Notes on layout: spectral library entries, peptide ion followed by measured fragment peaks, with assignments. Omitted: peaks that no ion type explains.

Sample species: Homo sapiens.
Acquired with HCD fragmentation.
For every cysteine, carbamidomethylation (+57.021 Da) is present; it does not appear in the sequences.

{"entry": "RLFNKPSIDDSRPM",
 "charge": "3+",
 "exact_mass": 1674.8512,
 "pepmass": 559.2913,
 "ms2": [[120.081, 76, "immonium F"], [157.097, 108, "int PS-CO"], [167.081, 70, "int PS-H2O"], [185.092, 169, "int PS"], [242.197, 61, "a(2)"], [244.141, 82, "int SR"], [247.111, 242, "y(2)"], [253.165, 73, "b(2)-NH3"], [270.193, 148, "b(2)"], [321.689, 87, "b(5)-NH3++"], [359.165, 49, "int DSR"], [370.215, 90, "b(6)-NH3++"], [378.729, 138, "b(6)++"], [389.264, 93, "a(3)"], [413.201, 48, "int PSID"], [417.259, 247, "b(3)"], [490.244, 1000, "y(4)"], [503.309, 71, "a(4)"], [509.238, 126, "y(9)++"], [514.275, 73, "b(4)-NH3"], [528.229, 50, "int PSIDD"], [531.302, 368, "b(4)"], [553.289, 112, "precursor-H2O+++"], [553.619, 177, "precursor-NH3+++"], [593.816, 67, "b(10)++"], [605.269, 302, "y(5)"], [642.372, 257, "b(5)-NH3"], [659.397, 824, "b(5)"], [720.297, 481, "y(6)"], [833.382, 262, "y(7)"], [902.398, 77, "y(8)-H2O"], [920.414, 425, "y(8)"], [1017.464, 334, "y(9)"]]}
Certainty: near certain, 99%

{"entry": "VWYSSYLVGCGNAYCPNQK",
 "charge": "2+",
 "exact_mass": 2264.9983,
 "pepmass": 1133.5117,
 "ms2": [[136.076, 109, "immonium Y"], [159.092, 111, "immonium W"], [251.103, 58, "int YS"], [258.145, 59, "y(2)-NH3"], [258.160, 148, "a(2)"], [275.171, 53, "y(2)"], [277.155, 41, "int YL"], [286.155, 435, "b(2)"], [320.125, 95, "int YSS-H2O"], [322.155, 48, "int WY-CO"], [338.134, 64, "int YSS"], [340.162, 86, "int PNQ"], [350.151, 59, "int WY"], [364.187, 45, "int SYL"], [389.214, 75, "y(3)"], [437.179, 57, "int WYS"], [449.219, 102, "b(3)"], [451.220, 84, "int SSYL"], [463.257, 41, "int SYLV"], [468.257, 37, "y(4)-H2O"], [469.240, 137, "y(4)-NH3"], [486.267, 998, "y(4)"], [500.193, 53, "int CPNQ"], [518.239, 62, "b(4)-H2O"], [536.251, 46, "b(4)"], [605.271, 75, "b(5)-H2O"], [623.283, 43, "b(5)"], [629.271, 117, "y(5)-NH3"], [646.298, 463, "y(5)"], [768.335, 102, "b(6)-H2O"], [786.347, 79, "b(6)"], [809.362, 198, "y(6)"], [880.398, 115, "y(7)"], [881.414, 107, "b(7)-H2O"], [899.430, 122, "b(7)"], [994.446, 46, "y(8)"], [998.501, 69, "b(8)"], [1051.463, 227, "y(9)"], [1211.493, 173, "y(10)"], [1251.491, 111, "y(11)-NH3"], [1268.516, 1000, "y(11)"], [1350.557, 43, "y(12)-NH3"], [1367.584, 395, "y(12)"], [1480.669, 200, "y(13)"], [1643.734, 62, "y(14)"], [1730.767, 46, "y(15)"], [1817.796, 44, "y(16)"]]}
Certainty: near certain, 99%

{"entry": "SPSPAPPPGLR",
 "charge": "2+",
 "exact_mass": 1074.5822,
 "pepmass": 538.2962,
 "ms2": [[141.102, 50, "int PA-CO"], [157.097, 307, "a(2)"], [157.107, 30, "y(1)-H2O"], [169.096, 54, "int PA"], [175.118, 176, "y(1)"], [185.091, 447, "b(2)"], [238.117, 228, "int SPA-H2O"], [254.112, 65, "b(3)-H2O"], [256.129, 58, "int SPA"], [270.167, 72, "y(5)++"], [272.124, 65, "b(3)"], [318.694, 842, "y(6)++"], [442.275, 269, "y(4)"], [522.302, 184, "y(5)-NH3"], [636.379, 1000, "y(6)"], [707.416, 186, "y(7)"], [804.471, 490, "y(8)"], [891.495, 242, "y(9)"]]}
Certainty: near certain, 99%